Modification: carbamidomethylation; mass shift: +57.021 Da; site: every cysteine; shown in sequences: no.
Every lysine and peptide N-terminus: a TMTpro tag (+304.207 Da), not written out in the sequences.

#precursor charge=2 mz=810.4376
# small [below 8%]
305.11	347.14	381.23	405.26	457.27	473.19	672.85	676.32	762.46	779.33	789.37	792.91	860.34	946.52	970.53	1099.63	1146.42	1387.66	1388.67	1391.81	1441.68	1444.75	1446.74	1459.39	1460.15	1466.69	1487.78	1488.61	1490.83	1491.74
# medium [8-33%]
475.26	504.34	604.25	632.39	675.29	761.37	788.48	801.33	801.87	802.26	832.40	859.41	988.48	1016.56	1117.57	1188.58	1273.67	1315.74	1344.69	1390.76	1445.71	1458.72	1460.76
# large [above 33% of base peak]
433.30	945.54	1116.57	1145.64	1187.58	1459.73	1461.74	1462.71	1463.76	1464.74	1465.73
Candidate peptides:
1. QAQEAIAEQATR	near certain, 99%
Elemental formula: C61[13C]7H115N19[15N]2O24 | Monoisotopic mass: 1618.8599 Da | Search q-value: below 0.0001 | Stretches of unproven order: none
Fragment annotation: y(3) 347.14 | a(1) 405.26 | b(1) 433.30 | y(4)-H2O 457.27 | y(4) 475.26 | b(2) 504.34 | y(5) 604.25 | b(3) 632.39 | y(6) 675.29 | y(6) iso1 676.32 | b(4) 761.37 | b(4) iso1 762.46 | y(7) 788.48 | y(7) iso1 789.37 | parent-H2O^2+ 801.33 | b(5) 832.40 | y(8) 859.41 | y(8) iso1 860.34 | b(6) 945.54 | b(6) iso1 946.52 | y(9)-H2O 970.53 | y(9) 988.48 | b(7) 1016.56 | y(10)-NH3 1099.63 | y(10) 1116.57 | y(10) iso1 1117.57 | b(8) 1145.64 | y(11) 1187.58 | y(11) iso1 1188.58 | b(9) 1273.67 | b(10) 1344.69 | b(11) 1445.71 | b(11) iso1 1446.74

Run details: Sample: Streptomyces formicae. Recorded for this sample: material: whole-cell biomass; medium: SFM agar; time: 5 days growth. Digestion of the proteins employed trypsin. How were the spectra acquired? On Orbitrap Eclipse, using CID. MS2 resolution: low (0.5 m/z tolerance).